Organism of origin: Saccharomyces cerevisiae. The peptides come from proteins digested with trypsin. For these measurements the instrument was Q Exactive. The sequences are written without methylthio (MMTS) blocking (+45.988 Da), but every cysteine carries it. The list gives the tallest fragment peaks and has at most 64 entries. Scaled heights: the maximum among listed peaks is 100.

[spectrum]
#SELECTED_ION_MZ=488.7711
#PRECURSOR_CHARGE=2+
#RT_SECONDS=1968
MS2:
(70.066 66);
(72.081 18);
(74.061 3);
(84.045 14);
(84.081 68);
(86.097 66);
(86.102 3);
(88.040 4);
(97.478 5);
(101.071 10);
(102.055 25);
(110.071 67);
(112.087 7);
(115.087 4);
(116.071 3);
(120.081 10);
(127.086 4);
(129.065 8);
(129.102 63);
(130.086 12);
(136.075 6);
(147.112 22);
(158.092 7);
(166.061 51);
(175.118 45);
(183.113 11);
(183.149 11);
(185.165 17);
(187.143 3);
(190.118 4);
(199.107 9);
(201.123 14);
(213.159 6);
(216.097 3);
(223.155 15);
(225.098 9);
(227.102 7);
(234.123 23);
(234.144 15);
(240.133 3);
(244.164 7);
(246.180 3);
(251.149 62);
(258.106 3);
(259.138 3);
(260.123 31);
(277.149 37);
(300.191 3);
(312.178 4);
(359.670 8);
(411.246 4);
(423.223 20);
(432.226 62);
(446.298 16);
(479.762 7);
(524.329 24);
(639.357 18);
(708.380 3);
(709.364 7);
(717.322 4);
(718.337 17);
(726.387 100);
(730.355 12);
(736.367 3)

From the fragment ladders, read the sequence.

The precursor is at m/z 488.7711, its charge is 2+, and its neutral mass is 975.528 Da.

Start at 19.018 (water plus a proton) and follow the y series from the C-terminus:
y1 175.118: +156.100 = R
y2 312.178: +137.060 = H
y3 411.246: +99.068 = V
y4 524.329: +113.083 = L/I
y5 639.357: +115.028 = D
y6 726.387: +87.030 = S
From the final y ion to the full peptide (MH+): 250.15 = maybe H + L/I; order not shown

So far the sequence reads [250.15 Da]SDLVHR, with masses in place of the unread parts. Mass does not tell L from I, so L stands for either.

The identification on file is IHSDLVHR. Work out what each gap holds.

The gap of 250.15 is IH, calculated 250.143.
The peptide's calculated mass is 975.525 Da.

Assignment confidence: almost certain, 99%
Labelled peaks: 175.118 y1, 312.178 y2, 411.246 y3, 524.329 y4, 639.357 y5, 726.387 y6, 432.226 y7^2, 251.149 b2, 158.092 y1-17, 708.380 y6-18, 709.364 y6-17, 423.223 y7-18^2, 223.155 a2, 479.762 precursor-18^2, 185.165 int. LV-28, 213.159 int. LV, 225.098 int. HS, 72.081 Imm-V, 86.097 Imm-L/I, 88.040 Imm-D, 110.071 Imm-H, 112.087 Imm-R-17